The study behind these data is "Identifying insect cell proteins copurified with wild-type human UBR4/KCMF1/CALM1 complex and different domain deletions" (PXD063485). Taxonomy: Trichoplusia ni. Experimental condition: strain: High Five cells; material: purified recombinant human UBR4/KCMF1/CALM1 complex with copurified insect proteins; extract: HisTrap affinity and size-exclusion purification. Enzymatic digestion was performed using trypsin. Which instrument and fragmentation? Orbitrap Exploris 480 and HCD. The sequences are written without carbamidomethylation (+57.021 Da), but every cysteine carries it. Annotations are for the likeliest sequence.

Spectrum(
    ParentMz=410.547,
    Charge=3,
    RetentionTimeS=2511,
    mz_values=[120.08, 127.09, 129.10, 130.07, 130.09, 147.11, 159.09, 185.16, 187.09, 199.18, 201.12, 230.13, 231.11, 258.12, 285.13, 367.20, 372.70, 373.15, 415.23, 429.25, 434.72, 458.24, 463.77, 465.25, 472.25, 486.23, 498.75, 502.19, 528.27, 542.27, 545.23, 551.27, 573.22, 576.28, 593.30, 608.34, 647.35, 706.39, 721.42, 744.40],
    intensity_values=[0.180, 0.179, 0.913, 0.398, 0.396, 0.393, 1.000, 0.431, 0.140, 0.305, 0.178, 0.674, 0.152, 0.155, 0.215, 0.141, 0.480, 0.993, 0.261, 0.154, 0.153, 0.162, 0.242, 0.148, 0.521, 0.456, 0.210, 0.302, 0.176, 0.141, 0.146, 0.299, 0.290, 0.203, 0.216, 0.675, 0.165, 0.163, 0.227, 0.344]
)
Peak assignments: 147.11 -> y1 +K | 647.35 -> y5 | 744.40 -> y6 +P | 372.70 -> y6^2 | 429.25 -> y7^2 +L | 373.15 -> b3 +QFD[-18.0106] | 486.23 -> b4 +L | 434.72 -> b7^2 +PER | 498.75 -> b8^2 +Q | 542.27 -> b9^2 +S | 129.10 -> y1-H2O | 130.09 -> y1-NH3 | 258.12 -> b2-H2O | 458.24 -> a4 | 120.08 -> F immonium
Call: QFD[-18.0106]LPERQSK
P(correct): 85%
Mods: dehydration on D3 | Elemental formula: C54H84N16O17 | Theoretical neutral mass: 1228.6200 Da | Intensity explained: 41% | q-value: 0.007 | Protein match: CXXC-type zinc finger protein 1 (LOC113498880, A0A7E5W2I5) | Protein's organism: Trichoplusia ni | Measured neutral mass: 1228.619 Da | Order not shown by the fragments: Q1-D3, E6-R7